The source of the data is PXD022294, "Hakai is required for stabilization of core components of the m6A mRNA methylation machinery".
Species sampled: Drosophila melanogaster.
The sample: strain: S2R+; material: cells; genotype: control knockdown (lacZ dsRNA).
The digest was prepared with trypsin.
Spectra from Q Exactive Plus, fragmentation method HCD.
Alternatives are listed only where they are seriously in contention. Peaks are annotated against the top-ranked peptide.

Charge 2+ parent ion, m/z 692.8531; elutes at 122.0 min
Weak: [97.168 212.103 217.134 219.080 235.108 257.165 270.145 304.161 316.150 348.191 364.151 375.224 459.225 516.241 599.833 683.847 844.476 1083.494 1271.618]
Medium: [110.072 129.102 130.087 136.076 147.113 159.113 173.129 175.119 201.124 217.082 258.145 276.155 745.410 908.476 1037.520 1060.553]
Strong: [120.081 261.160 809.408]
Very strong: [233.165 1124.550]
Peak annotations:
mz,ion
120.08,imm F
129.10,y1-H2O
130.09,y1-NH3
147.11,y1
173.13,internal SL-CO
201.12,internal SL
217.08,internal SE
233.17,a2
235.11,internal FS
258.15,y2-H2O
261.16,b2
276.16,y2
316.15,internal SEV
348.19,b3
364.15,internal FSE
375.22,y3
459.23,b4-H2O
683.85,precursor-H2O^2
745.41,y7-CH4SO
809.41,y7
844.48,y8-CH4SO
908.48,y8
1037.52,y9
1060.55,y10-CH4SO
1124.55,y10
1271.62,y11
Interpretation: IFSEVSM(+15.99)SLVEK
Match confidence: 0.99
Modified residues: oxidation on M7 | Chemical formula: C61H101N13O21S | Precursor mass error: -2.8 ppm | Explained intensity: 81% | Bonds covered: 8 of 11 | Organism: Drosophila melanogaster | Stretches of unproven order: S6-L9